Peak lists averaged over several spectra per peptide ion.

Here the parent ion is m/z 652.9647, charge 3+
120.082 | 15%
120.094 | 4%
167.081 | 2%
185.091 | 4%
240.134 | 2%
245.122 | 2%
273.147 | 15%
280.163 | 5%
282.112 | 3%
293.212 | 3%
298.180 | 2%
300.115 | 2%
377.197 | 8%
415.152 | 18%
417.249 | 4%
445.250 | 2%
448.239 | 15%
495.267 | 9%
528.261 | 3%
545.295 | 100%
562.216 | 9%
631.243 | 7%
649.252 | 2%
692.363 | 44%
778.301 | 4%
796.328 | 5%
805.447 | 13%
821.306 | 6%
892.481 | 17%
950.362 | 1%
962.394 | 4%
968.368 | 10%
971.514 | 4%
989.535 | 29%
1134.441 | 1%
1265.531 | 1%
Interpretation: GDPSDDFSFPSLFPAAMR, probable
PTMs: none
Formula: C88H125N21O28S
Calculated monoisotopic mass: 1955.8724 Da
Intensity explained: 90%
Bonds covered: 8 of 17
Order taken from the database: G1-S8, A16-R18
Marked peaks:
imm. F	120.082
internal-PS-H2O	167.081
internal-PS	185.091
internal-PAA	240.134
y5^2	273.147
internal-PSL-H2O	280.163
internal-PSL	298.180
y3	377.197
internal-DPSD	415.152
internal-FPSL	445.250
y4	448.239
y9^2	495.267
y5-NH3	528.261
y5	545.295
internal-PSDDF	562.216
internal-PSDDFS	649.252
y6	692.363
y7	805.447
b8	821.306
y8	892.481
b9-H2O	950.362
b9	968.368
y9-H2O	971.514
y9	989.535
b11-H2O	1134.441
b12	1265.531

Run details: Sample: Zea mays. Fragmentation = CID.